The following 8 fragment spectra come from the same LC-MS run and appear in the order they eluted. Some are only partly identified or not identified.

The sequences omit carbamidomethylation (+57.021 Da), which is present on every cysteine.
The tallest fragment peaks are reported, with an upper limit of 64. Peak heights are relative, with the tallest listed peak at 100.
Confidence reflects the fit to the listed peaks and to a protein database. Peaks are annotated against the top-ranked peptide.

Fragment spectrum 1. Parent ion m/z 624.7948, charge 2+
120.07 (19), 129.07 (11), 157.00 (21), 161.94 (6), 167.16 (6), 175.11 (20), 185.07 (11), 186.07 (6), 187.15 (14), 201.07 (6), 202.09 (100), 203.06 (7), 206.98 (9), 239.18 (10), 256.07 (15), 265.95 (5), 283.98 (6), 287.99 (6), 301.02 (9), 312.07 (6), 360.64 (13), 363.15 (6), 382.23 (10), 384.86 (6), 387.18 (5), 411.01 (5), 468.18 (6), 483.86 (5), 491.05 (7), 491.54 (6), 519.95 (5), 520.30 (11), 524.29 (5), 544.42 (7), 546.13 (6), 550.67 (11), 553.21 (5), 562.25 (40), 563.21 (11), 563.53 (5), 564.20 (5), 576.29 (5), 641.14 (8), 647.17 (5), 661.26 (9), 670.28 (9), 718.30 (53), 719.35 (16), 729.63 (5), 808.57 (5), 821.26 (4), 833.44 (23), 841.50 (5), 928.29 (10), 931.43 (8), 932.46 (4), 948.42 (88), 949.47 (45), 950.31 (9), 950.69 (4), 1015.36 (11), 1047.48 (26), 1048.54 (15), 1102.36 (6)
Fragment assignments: none made
Rank 1: unknown
Measured neutral mass: 1247.575 Da

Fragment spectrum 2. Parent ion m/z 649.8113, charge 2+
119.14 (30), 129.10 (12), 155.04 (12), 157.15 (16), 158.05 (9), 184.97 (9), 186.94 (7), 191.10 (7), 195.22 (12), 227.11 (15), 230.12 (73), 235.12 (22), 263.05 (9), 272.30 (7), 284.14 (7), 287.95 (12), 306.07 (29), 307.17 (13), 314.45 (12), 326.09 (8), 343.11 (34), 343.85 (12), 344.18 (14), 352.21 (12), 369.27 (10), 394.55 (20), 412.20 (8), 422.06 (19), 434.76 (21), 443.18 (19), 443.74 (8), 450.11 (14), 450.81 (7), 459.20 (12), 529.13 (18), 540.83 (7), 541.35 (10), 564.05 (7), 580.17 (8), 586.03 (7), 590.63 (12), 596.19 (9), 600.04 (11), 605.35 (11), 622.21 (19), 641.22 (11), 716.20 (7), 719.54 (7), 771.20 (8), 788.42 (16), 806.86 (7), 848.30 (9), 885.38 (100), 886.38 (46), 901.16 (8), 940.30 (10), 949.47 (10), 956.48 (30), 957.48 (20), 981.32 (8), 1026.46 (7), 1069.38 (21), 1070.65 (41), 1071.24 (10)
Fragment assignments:
157.15,y1-H2O
230.12,b2
306.07,y2
326.09,b3-NH3 or y5²⁺
343.11,b3
394.55,y6²⁺
443.18,y7²⁺
564.05,y4
771.20,y6-NH3
788.42,y6
885.38,y7
886.38,y7+i
956.48,y8
957.48,y8+i
1069.38,y9
Rank 1: TQLAPHSEQ[Deamidated]MR
Probability: 98%
Alternative assignments: none
Mods: deamidation on Q9 | Protein match: Apolipoprotein A-I (Apoa1, Q00623) | Measured neutral mass: 1297.608 Da | Residues the ladder does not order: T1-Q2, H6-S7, E8-Q9, M10-R11

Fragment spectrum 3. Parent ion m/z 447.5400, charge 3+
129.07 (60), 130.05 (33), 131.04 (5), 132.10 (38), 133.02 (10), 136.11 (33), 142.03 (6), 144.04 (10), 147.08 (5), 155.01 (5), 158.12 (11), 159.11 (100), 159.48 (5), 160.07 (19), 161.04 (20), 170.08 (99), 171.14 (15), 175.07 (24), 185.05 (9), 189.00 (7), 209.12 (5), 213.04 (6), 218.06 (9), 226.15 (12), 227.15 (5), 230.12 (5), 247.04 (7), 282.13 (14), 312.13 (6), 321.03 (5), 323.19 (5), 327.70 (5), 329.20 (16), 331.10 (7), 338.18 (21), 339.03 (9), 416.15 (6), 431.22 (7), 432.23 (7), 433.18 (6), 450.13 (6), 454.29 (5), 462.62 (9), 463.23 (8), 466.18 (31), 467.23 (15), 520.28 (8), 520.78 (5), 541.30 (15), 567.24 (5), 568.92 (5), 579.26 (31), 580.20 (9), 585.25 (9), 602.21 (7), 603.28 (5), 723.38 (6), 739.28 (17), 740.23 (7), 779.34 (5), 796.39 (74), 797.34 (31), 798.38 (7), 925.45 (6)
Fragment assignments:
136.11,imm(Y)
158.12,y1-NH3
159.11,imm(W)
170.08,y2²⁺
175.07,y1
338.18,y2
462.62,y7²⁺
466.18,y3
520.28,y8²⁺
579.26,y4
580.20,y4+i
602.21,b5
739.28,y5
740.23,y5+i
779.34,y6-NH3
796.39,y6
797.34,y6+i
Rank 1: WN[Deamidated]DKGCLQYR
Probability: 60%
Alternative assignments: WNDKGCLQ[Deamidated]YR (prob. 30%)
Same sequence; the site is what is uncertain.
Protein match: Pulmonary surfactant-associated protein A (Sftpa1, P35242) | Measured neutral mass: 1339.598 Da

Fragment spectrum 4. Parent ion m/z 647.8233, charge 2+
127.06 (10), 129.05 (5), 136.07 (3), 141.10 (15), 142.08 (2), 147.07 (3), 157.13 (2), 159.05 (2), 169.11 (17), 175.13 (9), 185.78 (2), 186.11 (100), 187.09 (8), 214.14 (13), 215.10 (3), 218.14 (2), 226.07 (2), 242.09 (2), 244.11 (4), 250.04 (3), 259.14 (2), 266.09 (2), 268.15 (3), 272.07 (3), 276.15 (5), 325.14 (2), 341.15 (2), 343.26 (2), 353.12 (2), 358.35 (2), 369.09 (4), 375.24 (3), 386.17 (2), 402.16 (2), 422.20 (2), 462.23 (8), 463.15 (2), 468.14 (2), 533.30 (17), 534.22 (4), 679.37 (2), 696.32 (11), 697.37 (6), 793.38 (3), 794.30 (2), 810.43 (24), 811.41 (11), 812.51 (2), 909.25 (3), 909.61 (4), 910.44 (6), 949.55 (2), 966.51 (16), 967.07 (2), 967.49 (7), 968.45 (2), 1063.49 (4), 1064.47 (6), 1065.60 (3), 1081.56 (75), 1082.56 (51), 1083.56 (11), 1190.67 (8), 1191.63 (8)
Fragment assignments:
136.07,imm(Y)
157.13,y1-H2O
175.13,y1
186.11,a2
214.14,b2
276.15,y2
369.09,b4-NH3
375.24,y3
386.17,b4
462.23,y4
463.15,y4+i
533.30,y5
534.22,y5+i
696.32,y6
697.37,y6+i
793.38,y7-NH3
794.30,y7-NH3+i
810.43,y7
811.41,y7+i
909.61,y8
966.51,y9
1063.49,y10-H2O
1064.47,y10-NH3
1065.60,y10-NH3+i
1081.56,y10
1082.56,y10+i
Rank 1: NVN[Deamidated]GVNYASVTR
Probability: 90%
Alternative assignments: none
Mods: deamidation on N3 | Protein match: Cathepsin Z (Ctsz, Q9WUU7) | Measured neutral mass: 1293.632 Da | Residues the ladder does not order: N1-V2

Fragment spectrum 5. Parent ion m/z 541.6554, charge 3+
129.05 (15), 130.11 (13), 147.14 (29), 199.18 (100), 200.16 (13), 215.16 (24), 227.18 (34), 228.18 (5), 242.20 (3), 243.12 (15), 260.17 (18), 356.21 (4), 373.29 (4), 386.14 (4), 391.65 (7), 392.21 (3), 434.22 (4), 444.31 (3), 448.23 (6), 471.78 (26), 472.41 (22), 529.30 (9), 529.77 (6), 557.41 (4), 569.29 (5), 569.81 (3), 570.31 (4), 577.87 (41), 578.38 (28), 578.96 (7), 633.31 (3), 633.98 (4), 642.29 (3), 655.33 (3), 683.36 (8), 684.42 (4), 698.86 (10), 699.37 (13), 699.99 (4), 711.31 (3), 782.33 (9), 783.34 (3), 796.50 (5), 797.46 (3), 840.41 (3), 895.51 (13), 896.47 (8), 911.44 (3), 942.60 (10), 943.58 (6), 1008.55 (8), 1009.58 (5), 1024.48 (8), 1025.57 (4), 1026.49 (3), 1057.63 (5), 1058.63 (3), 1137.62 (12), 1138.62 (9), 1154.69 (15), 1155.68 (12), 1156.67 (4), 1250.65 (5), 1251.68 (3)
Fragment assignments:
129.05,y1-H2O
147.14,y1
199.18,a2
227.18,b2
242.20,y2-H2O
243.12,y2-NH3
260.17,y2
373.29,y3
444.31,y4
471.78,y8²⁺
529.30,y9²⁺
557.41,y5
577.87,y10²⁺
642.29,y11²⁺
699.37,y12²⁺
942.60,y8
943.58,y8+i
1057.63,y9
1058.63,y9+i
1137.62,y10-NH3
1138.62,y10-NH3+i
1154.69,y10
1155.68,y10+i
1250.65,b11
1251.68,b11+i
Rank 1: LILEPN[Deamidated]NRDIALLK
Probability: 80%
Alternative assignments: LILEPNN[Deamidated]RDIALLK (prob. 15%)
Same sequence; the site is what is uncertain.
Protein match: Plasminogen (Plg, P20918) | Measured neutral mass: 1621.944 Da

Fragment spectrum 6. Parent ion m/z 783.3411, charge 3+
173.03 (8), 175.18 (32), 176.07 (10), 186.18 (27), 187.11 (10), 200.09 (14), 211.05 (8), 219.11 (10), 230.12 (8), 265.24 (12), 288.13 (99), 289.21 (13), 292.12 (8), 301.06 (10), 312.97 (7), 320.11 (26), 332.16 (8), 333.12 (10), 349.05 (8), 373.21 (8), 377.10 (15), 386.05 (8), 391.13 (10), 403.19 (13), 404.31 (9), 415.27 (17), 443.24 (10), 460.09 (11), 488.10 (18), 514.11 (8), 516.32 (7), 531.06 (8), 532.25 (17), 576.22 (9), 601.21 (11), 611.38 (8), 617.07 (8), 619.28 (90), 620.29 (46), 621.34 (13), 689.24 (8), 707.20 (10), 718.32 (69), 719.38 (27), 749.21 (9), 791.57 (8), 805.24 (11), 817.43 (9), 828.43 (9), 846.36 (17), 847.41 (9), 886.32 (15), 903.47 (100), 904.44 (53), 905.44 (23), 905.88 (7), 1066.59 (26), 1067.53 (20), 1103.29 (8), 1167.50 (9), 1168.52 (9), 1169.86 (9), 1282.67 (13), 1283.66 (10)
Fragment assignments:
173.03,b2
175.18,y1
288.13,y2
292.12,a3
320.11,b3
373.21,b4-H2O
391.13,b4
403.19,y3
488.10,b5-NH3
514.11,y4-H2O
532.25,y4
576.22,b6
619.28,y5
620.29,y5+i
718.32,y6
719.38,y6+i
805.24,b8
828.43,y7-H2O
846.36,y7
847.41,y7+i
903.47,y8
904.44,y8+i
1066.59,y9
1067.53,y9+i
1167.50,y10
Rank 1: GDFANANN[Deamidated]FDNTYGQVSEDLR
Probability: 40%
Alternative assignments: GDFANAN[Deamidated]NFDNTYGQVSEDLR (prob. 35%); GDFANANNFDN[Deamidated]TYGQVSEDLR (prob. 10%); anything else (prob. 15%)
Same sequence; the site is what is uncertain.
Protein match: Fibrinogen alpha chain (Fga, E9PV24) | Measured neutral mass: 2347.001 Da

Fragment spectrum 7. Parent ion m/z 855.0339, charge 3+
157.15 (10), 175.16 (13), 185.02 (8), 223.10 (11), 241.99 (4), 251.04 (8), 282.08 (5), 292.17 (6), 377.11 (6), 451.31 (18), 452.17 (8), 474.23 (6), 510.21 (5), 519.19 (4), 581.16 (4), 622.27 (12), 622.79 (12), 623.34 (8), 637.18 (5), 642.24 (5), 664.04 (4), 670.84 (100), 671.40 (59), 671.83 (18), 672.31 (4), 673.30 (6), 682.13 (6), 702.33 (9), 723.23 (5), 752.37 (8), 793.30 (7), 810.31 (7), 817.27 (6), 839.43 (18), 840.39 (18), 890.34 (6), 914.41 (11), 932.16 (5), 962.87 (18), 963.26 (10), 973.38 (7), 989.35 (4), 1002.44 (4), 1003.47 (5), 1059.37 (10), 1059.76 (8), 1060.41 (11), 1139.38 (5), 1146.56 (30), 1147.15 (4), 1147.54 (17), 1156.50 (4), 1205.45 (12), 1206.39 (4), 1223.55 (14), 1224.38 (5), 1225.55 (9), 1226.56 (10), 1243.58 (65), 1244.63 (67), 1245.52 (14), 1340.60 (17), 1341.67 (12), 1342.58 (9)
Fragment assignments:
157.15,y1-H2O
175.16,y1
223.10,a2
251.04,b2
451.31,y3
622.27,y10²⁺
670.84,y11²⁺
702.33,b5
752.37,y5
817.27,b6
839.43,y6
914.41,b7-H2O
989.35,b8
1146.56,y9
1205.45,b10-H2O
1206.39,b10-H2O+i
1223.55,b10
1224.38,b10+i
1226.56,y10-NH3
1243.58,y10
1340.60,y11
1341.67,y11+i
Rank 1: YSYKCDN[Deamidated]GFSPPSGYSWDYLR
Probability: 98%
Alternative assignments: none
Mods: deamidation on N7 | Measured neutral mass: 2562.080 Da | Residues the ladder does not order: Y1-S2, Y3-C5, N7-G8, F9-S10, S13-Y15, W17-D18, Y19-L20

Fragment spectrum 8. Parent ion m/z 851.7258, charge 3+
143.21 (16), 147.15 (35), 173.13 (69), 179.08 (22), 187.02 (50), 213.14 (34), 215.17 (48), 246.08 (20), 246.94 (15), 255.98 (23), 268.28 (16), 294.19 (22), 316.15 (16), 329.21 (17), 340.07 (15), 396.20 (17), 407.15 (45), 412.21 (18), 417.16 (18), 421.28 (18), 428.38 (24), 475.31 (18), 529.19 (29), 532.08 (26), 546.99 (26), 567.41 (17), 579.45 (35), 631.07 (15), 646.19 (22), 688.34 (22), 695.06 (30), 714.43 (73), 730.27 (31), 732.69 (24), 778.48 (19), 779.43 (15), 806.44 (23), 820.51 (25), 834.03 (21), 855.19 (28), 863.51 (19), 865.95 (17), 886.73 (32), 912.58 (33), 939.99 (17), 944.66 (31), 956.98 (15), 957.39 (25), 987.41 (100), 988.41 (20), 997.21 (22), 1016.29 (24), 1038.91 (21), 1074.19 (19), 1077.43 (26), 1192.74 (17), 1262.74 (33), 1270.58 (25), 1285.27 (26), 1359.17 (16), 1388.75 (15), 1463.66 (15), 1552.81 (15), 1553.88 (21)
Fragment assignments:
143.21,a2
147.15,y1
294.19,y2
407.15,y3
567.41,y4
695.06,b14-H2O²⁺ or y12-H2O²⁺
714.43,y5
732.69,y13²⁺
886.73,y7
987.41,y8
988.41,y8+i
1074.19,b20²⁺
1262.74,y10
1388.75,b14-H2O or y12-H2O
1463.66,y13
Rank 1: AVLTSQETLFGGSDCTGN[Deamidated]FCLFK
Probability: 85%
Alternative assignments: anything else (prob. 15%)
Mods: deamidation on N18 | Protein match: Serotransferrin (Tf, Q921I1) | Measured neutral mass: 2552.156 Da | Residues the ladder does not order: A1-F10, G11-S13, D14-C15, G17-N18

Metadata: The analysed material came from Mus musculus. The digesting enzyme was trypsin. Fragment m/z values are accurate only to about 0.5.